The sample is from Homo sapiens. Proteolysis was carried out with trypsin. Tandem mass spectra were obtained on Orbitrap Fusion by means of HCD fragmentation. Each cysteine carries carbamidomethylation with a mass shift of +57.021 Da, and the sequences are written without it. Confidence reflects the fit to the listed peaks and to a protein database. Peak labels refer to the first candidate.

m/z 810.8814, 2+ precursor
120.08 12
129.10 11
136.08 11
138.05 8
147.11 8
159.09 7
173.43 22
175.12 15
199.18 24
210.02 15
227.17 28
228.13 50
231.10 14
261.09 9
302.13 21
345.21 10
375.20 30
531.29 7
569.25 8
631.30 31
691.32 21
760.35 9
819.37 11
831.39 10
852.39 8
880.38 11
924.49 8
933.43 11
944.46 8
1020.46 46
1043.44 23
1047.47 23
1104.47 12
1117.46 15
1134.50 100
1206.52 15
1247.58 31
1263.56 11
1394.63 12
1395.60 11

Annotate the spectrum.
y1-H2O 129.10, immonium Y 136.08, y1 147.11, a2 199.18, b2 227.17, internal ME 261.09, y6 631.30, y7 760.35, y9 1020.46, b9 1047.47, y10-NH3 1117.46, y10 1134.50, y11 1263.56

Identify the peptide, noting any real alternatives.
  LLMENPYEGPDSQK | 0.99
Further peaks fit a co-eluting peptide: INFLSNNQCENIR/2 at m/z 811.39, with y1 175.12, b2 228.13, b3 375.20, y4 531.29, y5 691.32, y10 1247.58